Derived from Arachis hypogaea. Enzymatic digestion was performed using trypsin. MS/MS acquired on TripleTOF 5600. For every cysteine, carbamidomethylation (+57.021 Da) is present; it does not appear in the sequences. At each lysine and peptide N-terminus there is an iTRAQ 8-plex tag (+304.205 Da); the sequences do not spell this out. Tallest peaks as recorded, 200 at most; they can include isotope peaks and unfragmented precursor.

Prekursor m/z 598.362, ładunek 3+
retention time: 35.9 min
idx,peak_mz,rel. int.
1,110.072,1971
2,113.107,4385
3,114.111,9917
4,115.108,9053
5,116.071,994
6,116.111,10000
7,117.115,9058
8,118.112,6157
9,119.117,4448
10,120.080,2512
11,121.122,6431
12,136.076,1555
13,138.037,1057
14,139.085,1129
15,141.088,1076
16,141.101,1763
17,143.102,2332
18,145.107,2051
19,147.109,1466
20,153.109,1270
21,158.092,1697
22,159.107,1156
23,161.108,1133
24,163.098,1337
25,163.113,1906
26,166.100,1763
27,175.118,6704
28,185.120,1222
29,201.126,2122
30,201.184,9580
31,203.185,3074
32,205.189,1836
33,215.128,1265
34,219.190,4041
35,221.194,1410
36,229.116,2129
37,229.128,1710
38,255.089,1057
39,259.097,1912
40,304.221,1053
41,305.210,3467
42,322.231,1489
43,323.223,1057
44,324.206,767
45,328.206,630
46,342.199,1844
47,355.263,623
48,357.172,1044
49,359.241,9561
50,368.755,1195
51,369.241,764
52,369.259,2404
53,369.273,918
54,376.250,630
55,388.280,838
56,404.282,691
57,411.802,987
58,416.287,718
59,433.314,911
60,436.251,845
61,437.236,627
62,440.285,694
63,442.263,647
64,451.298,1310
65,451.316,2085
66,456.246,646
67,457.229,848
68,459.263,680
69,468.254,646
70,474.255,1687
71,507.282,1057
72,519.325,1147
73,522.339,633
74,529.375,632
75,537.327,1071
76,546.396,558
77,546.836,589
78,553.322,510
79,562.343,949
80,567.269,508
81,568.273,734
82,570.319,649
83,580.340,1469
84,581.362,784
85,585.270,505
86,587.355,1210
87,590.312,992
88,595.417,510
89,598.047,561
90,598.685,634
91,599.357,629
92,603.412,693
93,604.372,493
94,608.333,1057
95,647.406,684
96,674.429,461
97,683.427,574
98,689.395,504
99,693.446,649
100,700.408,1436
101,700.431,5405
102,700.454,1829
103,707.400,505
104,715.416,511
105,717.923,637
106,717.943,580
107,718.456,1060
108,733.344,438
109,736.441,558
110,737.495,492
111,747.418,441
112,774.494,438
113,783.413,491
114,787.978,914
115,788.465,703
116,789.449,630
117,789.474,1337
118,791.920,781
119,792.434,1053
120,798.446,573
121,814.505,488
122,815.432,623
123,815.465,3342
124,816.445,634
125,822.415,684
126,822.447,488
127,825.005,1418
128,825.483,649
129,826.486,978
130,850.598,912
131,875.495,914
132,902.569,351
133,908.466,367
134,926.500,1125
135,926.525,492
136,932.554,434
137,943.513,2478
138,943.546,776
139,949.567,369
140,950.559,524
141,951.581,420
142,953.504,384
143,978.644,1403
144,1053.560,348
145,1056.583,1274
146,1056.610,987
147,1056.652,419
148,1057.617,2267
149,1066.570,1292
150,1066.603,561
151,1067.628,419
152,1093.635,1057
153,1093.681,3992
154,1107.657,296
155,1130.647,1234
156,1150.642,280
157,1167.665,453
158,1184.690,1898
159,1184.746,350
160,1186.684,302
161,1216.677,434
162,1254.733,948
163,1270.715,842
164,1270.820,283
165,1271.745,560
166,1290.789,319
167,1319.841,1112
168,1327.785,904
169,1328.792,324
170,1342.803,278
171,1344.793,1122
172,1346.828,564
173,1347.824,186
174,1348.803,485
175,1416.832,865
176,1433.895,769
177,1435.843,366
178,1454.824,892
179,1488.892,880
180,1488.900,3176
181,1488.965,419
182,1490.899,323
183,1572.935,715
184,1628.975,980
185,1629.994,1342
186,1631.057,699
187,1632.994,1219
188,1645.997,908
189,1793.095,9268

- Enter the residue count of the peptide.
  Its length is 10 residues.

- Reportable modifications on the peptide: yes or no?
  No modification to report.

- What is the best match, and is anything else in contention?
  KLQDLLDIAR - secure

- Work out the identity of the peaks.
  116.11 [reporter ion], 114.11 [reporter ion], 359.24 [y3], 1793.10 [precursor], 117.12 [reporter ion], 115.11 [reporter ion], 175.12 [y1], 121.12 [reporter ion], 118.11 [reporter ion], 700.43 [y6], 119.12 [reporter ion], 113.11 [reporter ion], 1093.68 [b4], 305.21 [cleaved tag], 815.47 [y7], 943.51 [y8], 369.26 [b1²⁺], 342.20 [y6-NH3²⁺], 229.13 [y2-NH3], 158.09 [y1-NH3], 474.26 [y4], 978.64 [b3], 587.36 [y5], 926.50 [y8-NH3], 1319.84 [b6], 357.17 [int. LQD], 1056.61 [y9], 850.60 [b2], 1416.83 [b7-H2O], 457.23 [y4-NH3], 570.32 [y5-NH3], 456.25 [y4-H2O], 717.94 [b7²⁺], 683.43 [y6-NH3], 798.45 [y7-NH3], 737.50 [b1], 774.49 [b8²⁺]
Likely co-fragmented peptide: MATVDKAEELLEK (4+, m/z 598.09): 451.32 [y1], 507.28 [b2], 608.33 [b3], 693.45 [y3], 707.40 [b4], 1254.73 [b6], 1454.82 [b8]